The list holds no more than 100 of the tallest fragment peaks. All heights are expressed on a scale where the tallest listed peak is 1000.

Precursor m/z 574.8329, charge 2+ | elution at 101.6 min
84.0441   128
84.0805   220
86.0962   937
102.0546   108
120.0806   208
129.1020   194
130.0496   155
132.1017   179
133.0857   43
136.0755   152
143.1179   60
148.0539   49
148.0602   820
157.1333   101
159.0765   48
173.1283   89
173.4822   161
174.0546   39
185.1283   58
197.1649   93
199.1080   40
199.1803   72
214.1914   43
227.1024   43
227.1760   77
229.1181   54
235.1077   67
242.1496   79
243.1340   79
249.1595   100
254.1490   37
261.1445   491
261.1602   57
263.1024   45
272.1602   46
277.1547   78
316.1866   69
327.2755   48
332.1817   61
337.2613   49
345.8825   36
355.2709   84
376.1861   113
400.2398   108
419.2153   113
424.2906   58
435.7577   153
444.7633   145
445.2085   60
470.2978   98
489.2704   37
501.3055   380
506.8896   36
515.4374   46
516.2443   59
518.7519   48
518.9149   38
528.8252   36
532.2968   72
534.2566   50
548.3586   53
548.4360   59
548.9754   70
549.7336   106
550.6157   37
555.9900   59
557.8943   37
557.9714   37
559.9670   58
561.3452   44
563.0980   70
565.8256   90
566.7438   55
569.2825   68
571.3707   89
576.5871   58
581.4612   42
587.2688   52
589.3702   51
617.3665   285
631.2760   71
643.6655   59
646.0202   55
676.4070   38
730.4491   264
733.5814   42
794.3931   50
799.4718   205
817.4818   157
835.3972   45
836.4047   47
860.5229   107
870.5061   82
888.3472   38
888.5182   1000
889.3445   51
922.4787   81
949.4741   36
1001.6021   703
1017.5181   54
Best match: KIIDFLSALE
P(correct): 0.99
PTMs: none
Chemical formula: C54H89N11O16
Precursor mass error: +2.1 ppm
Matched intensity: 70%
Bond coverage: 7 of 9
Source protein: DNA mismatch repair protein Msh6 (MSH6, P52701)
Protein's organism: Homo sapiens
Measured neutral mass: 1147.651 Da
Fragment annotation:
84.04,imm. E-H2O
84.08,imm. K-NH3
86.10,imm. L/I
102.05,imm. E
120.08,imm. F
130.05,y1-H2O
148.06,y1
157.13,int. AL-CO
159.08,int. SA
185.13,int. AL
199.18,int. II-CO
214.19,a2
227.18,int. II
229.12,int. ID
235.11,int. DF-CO
243.13,y2-H2O
254.15,int. LSA-H2O
261.14,y2
261.16,int. FL
263.10,int. DF
272.16,int. LSA
327.28,a3
332.18,y3
337.26,b3-H2O
355.27,b3
376.19,int. IDF
400.24,b7-H2O(2+)
419.22,y4
435.76,b8-H2O(2+)
444.76,b8(2+)
470.30,b4
489.27,int. IIDF
501.31,b9(2+)
532.30,y5
565.83,prec-H2O(2+)
589.37,a5
617.37,b5
730.45,b6
794.39,y7
799.47,b7-H2O
817.48,b7
860.52,a8
870.51,b8-H2O
888.52,b8
1001.60,b9

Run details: organism=Homo sapiens. The sample: run type: fraction series; strain: SK-N-MC expressing HLA-A*02:01; material: cells; health: Ewing sarcoma; treatment: interferon gamma; dose: 100 IU/mL; time: 24 h; extract: HLA class I peptides (bb7.2 immunoprecipitation); fraction: 1. The peptides under study were measured in the absence of a protease digestion step. The peptide ions were fragmented by HCD; the mass spectrometer was Orbitrap Fusion.